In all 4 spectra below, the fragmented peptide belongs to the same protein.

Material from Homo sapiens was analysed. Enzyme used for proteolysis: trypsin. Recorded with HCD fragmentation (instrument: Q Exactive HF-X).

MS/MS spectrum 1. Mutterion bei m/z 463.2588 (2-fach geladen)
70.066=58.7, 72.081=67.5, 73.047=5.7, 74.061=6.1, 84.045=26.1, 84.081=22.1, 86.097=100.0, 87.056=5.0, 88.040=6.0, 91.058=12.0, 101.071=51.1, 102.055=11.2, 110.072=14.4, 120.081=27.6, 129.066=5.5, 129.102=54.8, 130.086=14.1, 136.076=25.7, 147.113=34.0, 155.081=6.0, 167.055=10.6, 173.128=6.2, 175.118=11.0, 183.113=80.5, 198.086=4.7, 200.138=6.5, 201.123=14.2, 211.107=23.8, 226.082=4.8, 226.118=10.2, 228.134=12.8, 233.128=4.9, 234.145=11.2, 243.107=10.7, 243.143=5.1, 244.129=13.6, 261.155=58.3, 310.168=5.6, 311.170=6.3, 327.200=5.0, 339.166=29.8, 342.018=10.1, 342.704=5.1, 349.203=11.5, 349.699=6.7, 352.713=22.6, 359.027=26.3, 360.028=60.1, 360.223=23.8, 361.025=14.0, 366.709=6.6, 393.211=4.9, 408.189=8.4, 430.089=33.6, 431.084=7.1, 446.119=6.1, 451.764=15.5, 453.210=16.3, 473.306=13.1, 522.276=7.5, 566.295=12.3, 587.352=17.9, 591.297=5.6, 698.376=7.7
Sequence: (pyro)-QVQNLVNK
Match confidence: 0.99
Matched peaks: 147.113 = y1, 261.155 = y2, 360.223 = y3, 473.306 = y4, 587.352 = y5, 211.107 = b2, 339.166 = b3, 453.210 = b4, 566.295 = b5, 129.102 = y1-18, 130.086 = y1-17, 243.143 = y2-18, 244.129 = y2-17, 698.376 = y6-17, 349.699 = y6-17^2, 84.045 = a1, 183.113 = a2, 311.170 = a3, 200.138 = int. VQ-28, 228.134 = int. VQ, 243.107 = int. QN, 327.200 = int. NLV, 72.081 = immonium V, 84.081 = immonium K-17, 86.097 = immonium L/I, 87.056 = immonium N, 101.071 = immonium Q

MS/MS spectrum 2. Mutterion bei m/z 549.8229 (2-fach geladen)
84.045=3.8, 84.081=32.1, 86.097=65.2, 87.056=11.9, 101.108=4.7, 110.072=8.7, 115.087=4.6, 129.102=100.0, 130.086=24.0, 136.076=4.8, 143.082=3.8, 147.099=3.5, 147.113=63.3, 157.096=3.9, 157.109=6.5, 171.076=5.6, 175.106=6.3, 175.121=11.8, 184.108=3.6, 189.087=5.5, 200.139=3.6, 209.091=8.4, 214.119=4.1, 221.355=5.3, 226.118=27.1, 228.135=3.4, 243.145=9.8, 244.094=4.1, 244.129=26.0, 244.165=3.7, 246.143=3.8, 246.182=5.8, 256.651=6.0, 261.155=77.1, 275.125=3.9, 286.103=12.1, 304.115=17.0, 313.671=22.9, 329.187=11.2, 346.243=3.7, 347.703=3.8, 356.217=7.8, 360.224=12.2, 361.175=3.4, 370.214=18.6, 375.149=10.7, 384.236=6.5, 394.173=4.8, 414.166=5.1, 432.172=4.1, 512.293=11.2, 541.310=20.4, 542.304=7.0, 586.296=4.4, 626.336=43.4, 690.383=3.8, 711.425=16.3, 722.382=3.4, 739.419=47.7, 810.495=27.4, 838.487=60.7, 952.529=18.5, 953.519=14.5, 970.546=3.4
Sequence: RQVQNLVNK
Match confidence: 0.99
Matched peaks: 147.113 = y1, 261.155 = y2, 360.224 = y3, 384.236 = b3, 512.293 = b4, 256.651 = b4^2, 626.336 = b5, 313.671 = b5^2, 739.419 = b6, 370.214 = b6^2, 838.487 = b7, 952.529 = b8, 129.102 = y1-18, 130.086 = y1-17, 243.145 = y2-18, 244.129 = y2-17, 711.425 = a6, 810.495 = a7, 541.310 = precursor-17^2, 200.139 = int. QV-28, 214.119 = int. VN, 228.135 = int. QV, 84.045 = immonium Q-17, 84.081 = immonium K-17, 86.097 = immonium L/I, 87.056 = immonium N, 101.108 = immonium K

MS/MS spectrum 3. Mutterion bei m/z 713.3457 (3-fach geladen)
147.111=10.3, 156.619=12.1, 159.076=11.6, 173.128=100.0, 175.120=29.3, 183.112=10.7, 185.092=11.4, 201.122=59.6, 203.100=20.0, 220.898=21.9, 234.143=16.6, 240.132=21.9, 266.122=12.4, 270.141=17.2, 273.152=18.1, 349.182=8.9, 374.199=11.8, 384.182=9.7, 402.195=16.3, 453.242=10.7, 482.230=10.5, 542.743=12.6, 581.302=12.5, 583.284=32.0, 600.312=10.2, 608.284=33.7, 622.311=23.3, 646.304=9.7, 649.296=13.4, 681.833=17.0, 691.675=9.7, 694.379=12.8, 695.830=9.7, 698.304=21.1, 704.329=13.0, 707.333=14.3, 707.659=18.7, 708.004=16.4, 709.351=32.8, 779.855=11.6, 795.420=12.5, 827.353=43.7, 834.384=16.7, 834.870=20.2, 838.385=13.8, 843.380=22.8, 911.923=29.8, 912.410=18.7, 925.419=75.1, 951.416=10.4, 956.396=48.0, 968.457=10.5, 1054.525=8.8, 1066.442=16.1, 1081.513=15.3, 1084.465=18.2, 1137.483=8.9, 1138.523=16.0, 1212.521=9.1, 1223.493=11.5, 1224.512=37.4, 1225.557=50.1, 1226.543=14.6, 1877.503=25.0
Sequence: TTIHQLTMQKEEDTSGYR
Match confidence: 0.99
Matched peaks: 175.120 = y1, 482.230 = y4, 583.284 = y5, 698.304 = y6, 827.353 = y7, 956.396 = y8, 1084.465 = y9, 542.743 = y9^2, 1212.521 = y10, 843.380 = y14^2, 911.923 = y15^2, 968.457 = y16^2, 203.100 = b2, 453.242 = b4, 581.302 = b5, 694.379 = b6, 795.420 = b7, 1054.525 = b9, 834.384 = y14-18^2, 834.870 = y14-17^2, 185.092 = b2-18, 707.333 = precursor-18^3, 707.659 = precursor-17^3

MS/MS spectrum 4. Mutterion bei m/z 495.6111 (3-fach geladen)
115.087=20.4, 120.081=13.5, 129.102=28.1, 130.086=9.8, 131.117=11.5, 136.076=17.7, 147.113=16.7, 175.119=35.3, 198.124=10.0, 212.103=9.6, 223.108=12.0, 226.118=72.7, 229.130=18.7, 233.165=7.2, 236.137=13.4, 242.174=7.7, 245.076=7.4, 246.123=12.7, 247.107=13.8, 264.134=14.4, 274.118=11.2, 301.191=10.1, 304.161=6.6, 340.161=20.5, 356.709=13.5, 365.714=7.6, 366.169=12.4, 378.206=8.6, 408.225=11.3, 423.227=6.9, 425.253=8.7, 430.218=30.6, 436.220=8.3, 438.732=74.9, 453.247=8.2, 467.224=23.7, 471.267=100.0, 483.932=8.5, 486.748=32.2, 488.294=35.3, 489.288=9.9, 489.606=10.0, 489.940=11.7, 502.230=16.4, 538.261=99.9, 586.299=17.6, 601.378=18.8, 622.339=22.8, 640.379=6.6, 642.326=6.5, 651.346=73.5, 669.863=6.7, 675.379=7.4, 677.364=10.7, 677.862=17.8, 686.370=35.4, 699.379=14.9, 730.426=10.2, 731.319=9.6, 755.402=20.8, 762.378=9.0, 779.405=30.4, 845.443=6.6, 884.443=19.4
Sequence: LQRLEDELNRAK
Match confidence: 0.99
Matched peaks: 147.113 = y1, 488.294 = y4, 601.378 = y5, 301.191 = y5^2, 730.426 = y6, 365.714 = y6^2, 845.443 = y7, 423.227 = y7^2, 622.339 = y10^2, 686.370 = y11^2, 640.379 = b5, 755.402 = b6, 378.206 = b6^2, 884.443 = b7, 669.863 = b11^2, 129.102 = y1-18, 130.086 = y1-17, 471.267 = y4-17, 236.137 = y4-17^2, 356.709 = y6-18^2, 677.364 = y11-18^2, 677.862 = y11-17^2, 489.606 = precursor-18^3, 489.940 = precursor-17^3
Further peaks fit a co-eluting peptide: GGPQIAYER [z=2] - 175.119 = y1, 212.103 = b3, 304.161 = y2, 340.161 = b4, 453.247 = b5, 467.224 = y3, 538.261 = y4, 651.346 = y5, 779.405 = y6

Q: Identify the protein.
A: Desmoplakin (DSP, P15924).